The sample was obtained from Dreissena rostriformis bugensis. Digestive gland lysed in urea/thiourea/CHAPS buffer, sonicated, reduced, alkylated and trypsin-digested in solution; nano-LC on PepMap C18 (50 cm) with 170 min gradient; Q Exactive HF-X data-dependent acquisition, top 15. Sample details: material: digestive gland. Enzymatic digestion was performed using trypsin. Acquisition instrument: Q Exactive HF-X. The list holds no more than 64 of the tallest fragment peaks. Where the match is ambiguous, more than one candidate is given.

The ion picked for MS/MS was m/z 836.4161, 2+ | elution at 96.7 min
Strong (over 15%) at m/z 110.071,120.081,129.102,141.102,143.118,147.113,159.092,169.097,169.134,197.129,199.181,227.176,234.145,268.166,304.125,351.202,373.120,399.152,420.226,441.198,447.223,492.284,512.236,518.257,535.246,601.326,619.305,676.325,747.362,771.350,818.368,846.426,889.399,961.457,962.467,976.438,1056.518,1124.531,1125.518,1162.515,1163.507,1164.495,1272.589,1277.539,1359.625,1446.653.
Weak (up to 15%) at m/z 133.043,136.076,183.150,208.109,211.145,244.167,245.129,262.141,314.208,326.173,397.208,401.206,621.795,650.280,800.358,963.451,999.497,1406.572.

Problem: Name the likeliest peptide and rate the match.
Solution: LISSFYDVAGTAGQDK
Match confidence: 99%
Not ruled out: none in contention

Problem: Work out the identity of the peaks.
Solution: a2 at 199.181, y7 at 676.325, b2 at 227.176, y8 at 747.362, imm F at 120.081, y4 at 447.223, y1-H2O at 129.102, y10 at 961.457, y11 at 1124.531, y9 at 846.426, y15-NH3++ at 771.350, y5 at 518.257, y6 at 619.305, y1 at 147.113, y2 at 262.141, b3 at 314.208, imm Y at 136.076

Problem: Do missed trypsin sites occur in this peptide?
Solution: Zero.

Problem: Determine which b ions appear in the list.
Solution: b2 and b3.

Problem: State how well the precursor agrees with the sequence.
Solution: Compared with the calculated m/z (836.4149), the error amounts to +1.5 ppm.